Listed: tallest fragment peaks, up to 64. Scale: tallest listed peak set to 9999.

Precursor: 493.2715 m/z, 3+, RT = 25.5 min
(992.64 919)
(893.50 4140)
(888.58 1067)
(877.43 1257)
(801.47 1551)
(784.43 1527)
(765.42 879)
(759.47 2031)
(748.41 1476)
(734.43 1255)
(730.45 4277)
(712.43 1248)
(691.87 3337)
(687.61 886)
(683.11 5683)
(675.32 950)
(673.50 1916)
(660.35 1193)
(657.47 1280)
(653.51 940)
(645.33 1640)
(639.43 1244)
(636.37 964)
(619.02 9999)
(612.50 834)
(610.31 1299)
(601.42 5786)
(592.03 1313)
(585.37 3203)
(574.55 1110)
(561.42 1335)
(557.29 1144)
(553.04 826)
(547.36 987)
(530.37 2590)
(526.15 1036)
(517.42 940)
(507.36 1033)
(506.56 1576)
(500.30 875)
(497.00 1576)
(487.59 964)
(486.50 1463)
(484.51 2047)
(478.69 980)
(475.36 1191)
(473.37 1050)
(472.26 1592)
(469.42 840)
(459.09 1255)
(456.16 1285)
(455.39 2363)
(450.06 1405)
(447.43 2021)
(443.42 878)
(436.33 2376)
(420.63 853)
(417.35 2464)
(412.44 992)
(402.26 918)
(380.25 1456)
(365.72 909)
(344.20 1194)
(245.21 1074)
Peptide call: LKDEVYEAINRK
Match confidence: 99%
Formula: C65H108N18O21
Theoretical neutral mass: 1476.7936 Da
Precursor mass error: -0.7 ppm
Intensity explained: 43%
Backbone bonds with an ion: 9 of 11
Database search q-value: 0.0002
Labelled peaks: y3+ = 417.35; y4+ = 530.37; y5+ = 601.42; y6+ = 730.45; y7+ = 893.50; y7++ = 447.43; y8+ = 992.64; y8++ = 497.00; y9++ = 561.42; y10++ = 619.02; y11++ = 683.11; b5+ = 585.37; b6+ = 748.41; b7+ = 877.43; y6++ or b6-H2O++ = 365.72

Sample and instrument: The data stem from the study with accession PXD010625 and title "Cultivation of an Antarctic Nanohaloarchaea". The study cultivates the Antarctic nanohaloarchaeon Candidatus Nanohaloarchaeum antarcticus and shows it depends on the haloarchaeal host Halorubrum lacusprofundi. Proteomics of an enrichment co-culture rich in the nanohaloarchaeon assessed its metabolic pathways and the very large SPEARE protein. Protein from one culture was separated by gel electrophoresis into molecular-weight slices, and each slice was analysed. Experimental condition: run type: fraction series; organism: Candidatus Nanohaloarchaeum antarcticus with Halorubrum lacusprofundi (enrichment co-culture); material: cells (whole cell protein extract); extract: SDS-PAGE gel slice, in-gel trypsin digest; fraction: gel slice below 52 kDa. Cleaved with trypsin. The instrument was Orbitrap Fusion Lumos. Fragments were measured at unit resolution, so match them within 0.5 m/z.